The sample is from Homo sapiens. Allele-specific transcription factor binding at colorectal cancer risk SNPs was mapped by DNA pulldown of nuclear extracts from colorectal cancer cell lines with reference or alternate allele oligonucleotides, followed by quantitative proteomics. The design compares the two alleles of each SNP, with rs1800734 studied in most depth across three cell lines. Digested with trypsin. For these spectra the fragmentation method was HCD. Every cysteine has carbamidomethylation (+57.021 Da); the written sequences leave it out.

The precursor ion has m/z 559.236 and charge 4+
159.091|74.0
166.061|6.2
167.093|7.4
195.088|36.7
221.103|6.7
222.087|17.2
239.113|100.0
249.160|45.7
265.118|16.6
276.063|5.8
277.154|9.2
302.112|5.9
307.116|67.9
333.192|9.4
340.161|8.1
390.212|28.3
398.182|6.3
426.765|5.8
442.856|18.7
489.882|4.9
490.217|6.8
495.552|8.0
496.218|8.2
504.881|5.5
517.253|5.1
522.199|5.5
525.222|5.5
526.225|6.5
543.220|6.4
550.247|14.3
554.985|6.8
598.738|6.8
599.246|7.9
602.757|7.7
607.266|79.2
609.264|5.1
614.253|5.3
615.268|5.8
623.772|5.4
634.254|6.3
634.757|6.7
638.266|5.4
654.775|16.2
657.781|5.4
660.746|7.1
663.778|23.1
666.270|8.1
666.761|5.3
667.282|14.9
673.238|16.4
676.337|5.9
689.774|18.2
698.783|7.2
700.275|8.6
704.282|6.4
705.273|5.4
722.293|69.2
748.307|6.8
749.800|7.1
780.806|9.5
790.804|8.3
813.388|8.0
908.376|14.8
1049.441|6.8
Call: THTGEKPYHCDWDGCGWK (fair) or THTGEKPYHCN[Deamidated]WDGCGWK (speculative)
The fragments do not clearly separate these candidates.
Observed mass: 2232.915 Da
Peak identities (first sequence):
159.091|74.0 [W immonium]
166.061|6.2 [?]
167.093|7.4 [?]
195.088|36.7 [?]
221.103|6.7 [b(2)-H2O+]
222.087|17.2 [?]
239.113|100.0 [b(2)+]
249.160|45.7 [?]
265.118|16.6 [?]
276.063|5.8 [int CD]
277.154|9.2 [?]
302.112|5.9 [int DW]
307.116|67.9 [?]
333.192|9.4 [y(2)+]
340.161|8.1 [b(3)+]
390.212|28.3 [y(3)+]
398.182|6.3 [int PYH]
426.765|5.8 [?]
442.856|18.7 [b(11)+++]
489.882|4.9 [?]
490.217|6.8 [?]
495.552|8.0 [?]
496.218|8.2 [?]
504.881|5.5 [b(12)+++]
517.253|5.1 [?]
522.199|5.5 [?]
525.222|5.5 [?]
526.225|6.5 [b(5)+]
543.220|6.4 [b(13)+++]
550.247|14.3 [y(4)+]
554.985|6.8 [?]
598.738|6.8 [?]
599.246|7.9 [?]
602.757|7.7 [?]
607.266|79.2 [y(5)+]
609.264|5.1 [?]
614.253|5.3 [?]
615.268|5.8 [?]
623.772|5.4 [?]
634.254|6.3 [?]
634.757|6.7 [?]
638.266|5.4 [?]
654.775|16.2 [b(11)-H2O++]
657.781|5.4 [?]
660.746|7.1 [y(10)++]
663.778|23.1 [b(11)++]
666.270|8.1 [?]
666.761|5.3 [?]
667.282|14.9 [?]
673.238|16.4 [int PYHCD]
676.337|5.9 [?]
689.774|18.2 [?]
698.783|7.2 [?]
700.275|8.6 [?]
704.282|6.4 [y(6)-H2O+]
705.273|5.4 [?]
722.293|69.2 [y(6)+]
748.307|6.8 [b(12)-NH3++]
749.800|7.1 [?]
780.806|9.5 [?]
790.804|8.3 [y(12)++]
813.388|8.0 [?]
908.376|14.8 [y(7)+]
1049.441|6.8 [?]